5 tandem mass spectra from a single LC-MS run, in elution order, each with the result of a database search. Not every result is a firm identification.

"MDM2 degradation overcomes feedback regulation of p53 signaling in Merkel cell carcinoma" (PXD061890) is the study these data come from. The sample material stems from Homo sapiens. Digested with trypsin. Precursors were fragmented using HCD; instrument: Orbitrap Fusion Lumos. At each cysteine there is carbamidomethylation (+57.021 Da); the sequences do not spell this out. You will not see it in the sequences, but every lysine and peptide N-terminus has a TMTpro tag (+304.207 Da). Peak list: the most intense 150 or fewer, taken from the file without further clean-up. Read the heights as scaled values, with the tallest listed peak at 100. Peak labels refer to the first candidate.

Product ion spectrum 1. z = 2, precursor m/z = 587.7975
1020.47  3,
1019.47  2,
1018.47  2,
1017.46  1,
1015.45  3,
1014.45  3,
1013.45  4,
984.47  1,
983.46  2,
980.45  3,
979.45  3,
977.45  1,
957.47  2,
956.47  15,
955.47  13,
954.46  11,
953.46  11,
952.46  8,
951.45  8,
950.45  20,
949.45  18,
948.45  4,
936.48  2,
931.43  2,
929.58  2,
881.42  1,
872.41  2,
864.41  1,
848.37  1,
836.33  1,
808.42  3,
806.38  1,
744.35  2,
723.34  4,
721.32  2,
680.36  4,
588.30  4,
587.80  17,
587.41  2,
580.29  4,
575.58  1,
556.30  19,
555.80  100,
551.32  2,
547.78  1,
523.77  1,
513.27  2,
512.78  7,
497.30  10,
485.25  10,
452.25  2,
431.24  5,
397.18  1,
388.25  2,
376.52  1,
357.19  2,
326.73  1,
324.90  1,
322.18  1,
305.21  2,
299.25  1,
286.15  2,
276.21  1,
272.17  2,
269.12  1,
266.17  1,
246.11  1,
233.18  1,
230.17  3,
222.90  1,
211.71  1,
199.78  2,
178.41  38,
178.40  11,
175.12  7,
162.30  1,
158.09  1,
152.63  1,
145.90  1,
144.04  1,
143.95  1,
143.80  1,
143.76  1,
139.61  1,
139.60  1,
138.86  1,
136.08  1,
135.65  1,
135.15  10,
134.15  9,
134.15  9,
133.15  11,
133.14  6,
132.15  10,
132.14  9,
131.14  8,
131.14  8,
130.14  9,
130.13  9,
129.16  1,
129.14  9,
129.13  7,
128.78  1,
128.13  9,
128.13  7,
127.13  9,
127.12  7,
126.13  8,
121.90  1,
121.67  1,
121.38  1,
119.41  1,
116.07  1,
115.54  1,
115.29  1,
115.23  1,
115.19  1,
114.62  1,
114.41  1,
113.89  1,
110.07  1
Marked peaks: no ion series assigned
Shortlist: unidentified

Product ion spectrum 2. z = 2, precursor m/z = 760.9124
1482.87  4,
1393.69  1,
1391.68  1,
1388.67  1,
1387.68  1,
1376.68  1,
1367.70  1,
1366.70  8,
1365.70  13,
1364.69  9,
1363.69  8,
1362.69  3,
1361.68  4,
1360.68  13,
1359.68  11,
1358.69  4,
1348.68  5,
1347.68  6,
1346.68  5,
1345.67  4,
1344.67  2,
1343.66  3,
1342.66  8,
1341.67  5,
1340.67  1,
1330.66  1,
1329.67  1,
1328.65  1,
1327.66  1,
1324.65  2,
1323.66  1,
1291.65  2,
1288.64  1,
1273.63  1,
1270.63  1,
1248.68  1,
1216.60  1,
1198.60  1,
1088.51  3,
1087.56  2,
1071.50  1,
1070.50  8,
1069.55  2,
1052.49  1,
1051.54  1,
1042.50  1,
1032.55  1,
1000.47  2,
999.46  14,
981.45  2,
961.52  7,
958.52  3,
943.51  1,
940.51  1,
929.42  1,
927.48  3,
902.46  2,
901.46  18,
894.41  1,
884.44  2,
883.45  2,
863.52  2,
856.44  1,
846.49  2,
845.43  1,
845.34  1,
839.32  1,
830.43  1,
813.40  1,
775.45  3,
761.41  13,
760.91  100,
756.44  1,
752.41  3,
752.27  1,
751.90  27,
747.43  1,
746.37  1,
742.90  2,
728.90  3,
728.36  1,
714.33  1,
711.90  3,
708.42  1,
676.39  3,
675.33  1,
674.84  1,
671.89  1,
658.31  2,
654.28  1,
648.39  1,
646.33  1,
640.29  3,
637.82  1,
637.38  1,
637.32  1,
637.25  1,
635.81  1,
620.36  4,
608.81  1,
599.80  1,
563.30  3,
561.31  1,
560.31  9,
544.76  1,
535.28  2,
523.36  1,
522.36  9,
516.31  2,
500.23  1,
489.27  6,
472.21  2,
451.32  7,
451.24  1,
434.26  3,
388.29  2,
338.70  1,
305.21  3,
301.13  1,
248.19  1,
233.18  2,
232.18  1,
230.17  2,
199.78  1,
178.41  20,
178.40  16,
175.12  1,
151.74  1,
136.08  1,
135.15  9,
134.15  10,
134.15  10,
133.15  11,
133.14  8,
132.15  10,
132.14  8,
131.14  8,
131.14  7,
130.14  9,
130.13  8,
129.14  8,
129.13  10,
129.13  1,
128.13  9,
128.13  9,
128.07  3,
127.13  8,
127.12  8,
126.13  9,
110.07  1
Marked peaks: no ion series assigned
Shortlist: unassigned

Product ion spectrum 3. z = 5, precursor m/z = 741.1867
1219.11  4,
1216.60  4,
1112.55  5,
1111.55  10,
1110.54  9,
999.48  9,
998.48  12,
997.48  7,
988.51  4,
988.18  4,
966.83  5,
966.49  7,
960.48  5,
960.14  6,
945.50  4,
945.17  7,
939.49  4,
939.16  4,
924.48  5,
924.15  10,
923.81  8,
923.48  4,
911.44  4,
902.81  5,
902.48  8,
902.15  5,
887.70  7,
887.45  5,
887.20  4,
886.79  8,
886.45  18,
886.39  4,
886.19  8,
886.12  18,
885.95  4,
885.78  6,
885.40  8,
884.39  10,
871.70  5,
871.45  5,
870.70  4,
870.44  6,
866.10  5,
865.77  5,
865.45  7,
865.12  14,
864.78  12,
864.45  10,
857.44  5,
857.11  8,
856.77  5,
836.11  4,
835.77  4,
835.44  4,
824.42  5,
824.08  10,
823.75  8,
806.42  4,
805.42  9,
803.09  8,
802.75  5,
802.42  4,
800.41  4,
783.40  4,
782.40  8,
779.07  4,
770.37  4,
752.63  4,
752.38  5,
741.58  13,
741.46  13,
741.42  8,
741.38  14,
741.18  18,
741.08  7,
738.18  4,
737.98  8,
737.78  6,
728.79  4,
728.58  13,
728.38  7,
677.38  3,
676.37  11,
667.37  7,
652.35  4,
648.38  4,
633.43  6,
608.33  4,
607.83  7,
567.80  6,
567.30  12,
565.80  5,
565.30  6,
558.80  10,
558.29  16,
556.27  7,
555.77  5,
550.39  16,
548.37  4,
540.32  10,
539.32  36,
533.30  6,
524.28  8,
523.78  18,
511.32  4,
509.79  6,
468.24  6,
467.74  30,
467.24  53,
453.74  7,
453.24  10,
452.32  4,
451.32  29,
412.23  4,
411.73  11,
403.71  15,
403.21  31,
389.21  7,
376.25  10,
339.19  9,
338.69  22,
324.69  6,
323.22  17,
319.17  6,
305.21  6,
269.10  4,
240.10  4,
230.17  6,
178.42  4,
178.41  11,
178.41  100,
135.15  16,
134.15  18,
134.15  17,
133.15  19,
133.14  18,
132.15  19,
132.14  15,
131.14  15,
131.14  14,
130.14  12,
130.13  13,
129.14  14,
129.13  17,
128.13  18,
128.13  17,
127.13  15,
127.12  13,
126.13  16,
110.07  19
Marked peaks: no ion series assigned
Shortlist: no confident match

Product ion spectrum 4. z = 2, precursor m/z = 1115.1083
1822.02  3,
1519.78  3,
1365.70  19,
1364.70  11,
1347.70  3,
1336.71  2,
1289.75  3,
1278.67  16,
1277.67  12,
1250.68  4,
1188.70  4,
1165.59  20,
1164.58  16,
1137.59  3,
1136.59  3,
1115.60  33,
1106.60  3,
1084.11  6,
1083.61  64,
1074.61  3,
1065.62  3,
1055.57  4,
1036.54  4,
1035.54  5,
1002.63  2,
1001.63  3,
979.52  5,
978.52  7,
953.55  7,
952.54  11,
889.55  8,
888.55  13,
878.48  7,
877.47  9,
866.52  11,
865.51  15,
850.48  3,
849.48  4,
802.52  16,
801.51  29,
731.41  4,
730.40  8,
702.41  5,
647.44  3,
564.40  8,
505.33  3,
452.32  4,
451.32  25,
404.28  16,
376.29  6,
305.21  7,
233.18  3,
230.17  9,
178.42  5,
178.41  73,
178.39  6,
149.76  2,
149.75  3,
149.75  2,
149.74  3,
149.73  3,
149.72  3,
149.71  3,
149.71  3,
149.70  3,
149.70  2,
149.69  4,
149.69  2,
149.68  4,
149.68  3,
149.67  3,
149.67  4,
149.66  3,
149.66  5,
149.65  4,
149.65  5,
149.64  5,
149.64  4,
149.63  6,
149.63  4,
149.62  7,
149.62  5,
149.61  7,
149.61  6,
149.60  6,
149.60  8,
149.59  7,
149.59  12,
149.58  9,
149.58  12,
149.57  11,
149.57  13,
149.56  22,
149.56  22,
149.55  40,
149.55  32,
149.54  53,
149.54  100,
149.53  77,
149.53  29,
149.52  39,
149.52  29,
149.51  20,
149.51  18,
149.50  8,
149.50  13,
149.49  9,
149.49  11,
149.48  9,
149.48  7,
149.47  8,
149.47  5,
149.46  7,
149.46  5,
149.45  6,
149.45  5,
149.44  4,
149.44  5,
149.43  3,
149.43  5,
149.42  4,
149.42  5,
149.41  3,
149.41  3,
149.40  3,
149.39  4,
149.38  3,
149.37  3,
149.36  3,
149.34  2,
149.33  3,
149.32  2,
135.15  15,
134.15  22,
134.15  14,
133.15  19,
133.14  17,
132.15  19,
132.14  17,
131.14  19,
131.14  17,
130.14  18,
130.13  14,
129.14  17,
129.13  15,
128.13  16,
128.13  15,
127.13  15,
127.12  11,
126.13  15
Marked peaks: no ion series assigned
Shortlist: not identified

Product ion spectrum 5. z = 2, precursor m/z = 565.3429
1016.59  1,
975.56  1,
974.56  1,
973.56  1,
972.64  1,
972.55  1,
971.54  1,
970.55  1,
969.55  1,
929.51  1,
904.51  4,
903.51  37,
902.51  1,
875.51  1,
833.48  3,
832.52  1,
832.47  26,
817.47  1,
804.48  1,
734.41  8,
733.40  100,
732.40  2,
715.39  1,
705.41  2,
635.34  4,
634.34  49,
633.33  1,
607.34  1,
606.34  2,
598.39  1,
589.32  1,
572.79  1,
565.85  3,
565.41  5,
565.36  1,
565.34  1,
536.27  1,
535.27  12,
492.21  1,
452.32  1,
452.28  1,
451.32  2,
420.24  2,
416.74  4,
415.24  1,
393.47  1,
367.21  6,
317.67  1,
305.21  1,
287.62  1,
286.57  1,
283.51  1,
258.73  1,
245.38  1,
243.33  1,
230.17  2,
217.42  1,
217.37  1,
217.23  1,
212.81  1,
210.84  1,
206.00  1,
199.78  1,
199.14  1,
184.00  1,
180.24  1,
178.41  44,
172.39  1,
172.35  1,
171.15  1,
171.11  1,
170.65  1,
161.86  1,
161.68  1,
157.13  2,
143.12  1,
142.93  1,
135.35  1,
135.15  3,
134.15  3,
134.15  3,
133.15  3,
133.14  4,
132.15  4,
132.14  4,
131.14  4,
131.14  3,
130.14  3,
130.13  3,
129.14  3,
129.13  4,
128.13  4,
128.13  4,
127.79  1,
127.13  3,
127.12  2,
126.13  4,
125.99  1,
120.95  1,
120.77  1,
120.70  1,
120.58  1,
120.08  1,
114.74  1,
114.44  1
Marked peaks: no ion series assigned
Shortlist: not identified